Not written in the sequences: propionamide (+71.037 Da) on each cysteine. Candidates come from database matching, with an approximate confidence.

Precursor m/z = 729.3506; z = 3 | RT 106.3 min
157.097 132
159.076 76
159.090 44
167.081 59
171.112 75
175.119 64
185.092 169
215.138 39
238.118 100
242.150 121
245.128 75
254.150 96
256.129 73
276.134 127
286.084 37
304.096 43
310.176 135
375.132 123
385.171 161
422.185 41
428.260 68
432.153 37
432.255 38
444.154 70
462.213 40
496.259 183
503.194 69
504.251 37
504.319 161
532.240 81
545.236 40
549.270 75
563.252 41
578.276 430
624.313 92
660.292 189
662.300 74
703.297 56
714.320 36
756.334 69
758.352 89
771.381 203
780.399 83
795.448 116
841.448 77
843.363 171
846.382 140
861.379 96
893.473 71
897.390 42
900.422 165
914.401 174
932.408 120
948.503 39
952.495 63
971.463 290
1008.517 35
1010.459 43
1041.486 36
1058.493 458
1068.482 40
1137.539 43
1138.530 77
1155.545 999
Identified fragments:
ion	m/z
internal PS-28	157.097
b2	159.076
imm W	159.090
internal PS-18	167.081
internal AV	171.112
internal PS	185.092
internal TL	215.138
internal PSA-18	238.118
internal LQ	242.150
b3-18	254.150
internal PSA	256.129
internal FQ	276.134
internal CE-18	286.084
internal CE	304.096
y2	310.176
internal CEA	375.132
internal PSAE	385.171
internal QCE	432.153
internal FQW	462.213
y3	496.259
internal QCEA	503.194
internal PSAEF	532.240
internal LQCE	545.236
y9(2+)	578.276
y4	624.313
b7-18	756.334
y5	771.381
b8-18	843.363
b8	861.379
y6	900.422
b9-18	914.401
b9	932.408
y7	971.463
y8	1058.493
y9-18	1137.539
y9-17	1138.530
y9	1155.545
Peptide candidates: {"GTLQCEASAVPSAEFQWYK": "probable, 90%"}
Modified residues: only the fixed ones | Formula: C98H144N24O31S | Precursor error: +6.8 ppm | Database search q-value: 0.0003 | Protein match: Neurotrimin (NTM, Q9P121) | Residues: 239-257 | Order not fixed by the main ion series: G1-T2, L3-S8, Y18-K19

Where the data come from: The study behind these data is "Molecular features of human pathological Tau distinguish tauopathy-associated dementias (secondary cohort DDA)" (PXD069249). Taxonomy: Homo sapiens. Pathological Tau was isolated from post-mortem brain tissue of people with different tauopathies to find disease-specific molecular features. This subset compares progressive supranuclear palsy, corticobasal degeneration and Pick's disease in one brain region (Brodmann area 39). Recorded for this sample: material: brain tissue, Brodmann area 39; extract: sarkosyl-insoluble fraction; clinical group: corticobasal degeneration. Digestion enzyme: trypsin. Data were collected with HCD fragmentation on Q Exactive HF.